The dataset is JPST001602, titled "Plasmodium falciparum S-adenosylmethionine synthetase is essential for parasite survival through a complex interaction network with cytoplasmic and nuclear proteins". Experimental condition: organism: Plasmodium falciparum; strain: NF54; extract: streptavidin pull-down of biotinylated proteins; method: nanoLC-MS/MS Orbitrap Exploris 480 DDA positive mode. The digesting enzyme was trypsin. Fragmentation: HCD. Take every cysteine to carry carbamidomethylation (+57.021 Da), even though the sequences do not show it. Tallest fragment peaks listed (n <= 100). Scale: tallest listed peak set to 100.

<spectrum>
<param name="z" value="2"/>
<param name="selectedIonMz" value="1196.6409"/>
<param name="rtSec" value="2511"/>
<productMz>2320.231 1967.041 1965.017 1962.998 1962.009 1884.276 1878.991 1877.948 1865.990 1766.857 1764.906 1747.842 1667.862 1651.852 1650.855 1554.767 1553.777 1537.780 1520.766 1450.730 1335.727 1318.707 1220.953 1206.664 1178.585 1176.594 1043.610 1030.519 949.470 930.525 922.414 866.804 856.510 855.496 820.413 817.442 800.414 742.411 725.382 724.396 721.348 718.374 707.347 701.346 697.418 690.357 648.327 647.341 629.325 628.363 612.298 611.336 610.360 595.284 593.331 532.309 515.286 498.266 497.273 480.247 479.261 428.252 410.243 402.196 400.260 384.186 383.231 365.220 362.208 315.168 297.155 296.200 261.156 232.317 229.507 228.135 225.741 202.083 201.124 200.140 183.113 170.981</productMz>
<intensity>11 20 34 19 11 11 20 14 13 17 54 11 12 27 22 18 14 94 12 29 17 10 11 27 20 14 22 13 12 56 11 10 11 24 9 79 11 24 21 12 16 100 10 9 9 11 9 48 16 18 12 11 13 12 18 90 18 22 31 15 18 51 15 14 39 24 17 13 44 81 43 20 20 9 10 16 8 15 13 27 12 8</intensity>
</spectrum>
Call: ISNISLNISDEYLIVADGITNK
Confidence: 99%
Lower-ranked matches: none
Molecular formula: C105H174N26O37; Theoretical neutral mass: 2391.2533 Da; Precursor error: +5.8 ppm; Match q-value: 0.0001; Order not fixed by the main ion series: I1-S2, G18-I19, N21-K22
Interpreted peaks: 183.113 is b2-H2O; 200.140 is int. NI-CO; 201.124 is b2; 202.083 is int. SN; 228.135 is int. NI; 261.156 is y2; 297.155 is b3-H2O; 315.168 is b3; 362.208 is y3; 402.196 is int. SNIS; 410.243 is b4-H2O; 428.252 is b4; 497.273 is b5-H2O; 515.286 is b5; 532.309 is y5; 610.360 is b6-H2O; 611.336 is b6-NH3; 628.363 is b6; 629.325 is y6-H2O; 647.341 is y6; 701.346 is y7-NH3; 718.374 is y7; 724.396 is b7-H2O; 725.382 is b7-NH3; 742.411 is b7; 800.414 is y8-NH3; 817.442 is y8; 855.496 is b8; 930.525 is y9; 1043.610 is y10; 1206.664 is y11; 1318.707 is y12-NH3; 1335.727 is y12; 1450.730 is y13; 1520.766 is y14-NH3; 1537.780 is y14; 1650.855 is y15; 1651.852 is y15 isotope; 1764.906 is y16; 1965.017 is y18